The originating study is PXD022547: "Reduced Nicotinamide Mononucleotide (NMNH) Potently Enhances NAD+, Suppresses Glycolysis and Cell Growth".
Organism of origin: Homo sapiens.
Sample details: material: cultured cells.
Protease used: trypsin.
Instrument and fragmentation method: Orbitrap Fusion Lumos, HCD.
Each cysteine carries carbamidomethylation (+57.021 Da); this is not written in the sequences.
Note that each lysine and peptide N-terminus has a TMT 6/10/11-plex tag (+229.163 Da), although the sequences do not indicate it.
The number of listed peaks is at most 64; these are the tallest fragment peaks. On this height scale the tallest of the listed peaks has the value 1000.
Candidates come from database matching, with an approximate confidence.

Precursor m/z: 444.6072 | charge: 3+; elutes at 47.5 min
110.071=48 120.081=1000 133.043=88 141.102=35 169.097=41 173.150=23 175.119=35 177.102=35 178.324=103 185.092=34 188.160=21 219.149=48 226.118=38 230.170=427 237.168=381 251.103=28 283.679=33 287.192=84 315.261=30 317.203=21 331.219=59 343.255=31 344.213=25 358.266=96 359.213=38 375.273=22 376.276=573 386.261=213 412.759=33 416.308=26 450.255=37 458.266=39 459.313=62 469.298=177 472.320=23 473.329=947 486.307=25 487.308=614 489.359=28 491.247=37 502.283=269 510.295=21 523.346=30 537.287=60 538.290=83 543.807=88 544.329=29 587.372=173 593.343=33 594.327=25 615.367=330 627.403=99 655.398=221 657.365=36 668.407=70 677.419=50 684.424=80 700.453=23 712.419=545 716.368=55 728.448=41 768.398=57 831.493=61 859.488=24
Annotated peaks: [(120.081, "immonium F"), (141.102, "internal-PA-CO"), (169.097, "internal-PA"), (226.118, "internal-PAG"), (230.170, "tag ion"), (237.168, "y2++"), (287.192, "b1"), (358.266, "a2"), (376.276, "y1"), (386.261, "b2"), (459.313, "a3"), (469.298, "b3-H2O"), (473.329, "y2"), (487.308, "b3"), (627.403, "a5"), (655.398, "b5"), (677.419, "y4"), (684.424, "a6"), (712.419, "b6"), (831.493, "a7"), (859.488, "b7")]
Call: GVTPAGFPK
Confidence: 99%
Molecular formula: C57[13C]8H104N12[15N]2O15 | Matched intensity: 71% | Cleavages seen: 7 of 8 | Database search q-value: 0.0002 | From protein: Palladin (PALLD, Q8WX93) | Species: Homo sapiens | Precursor neutral mass: 1330.800 Da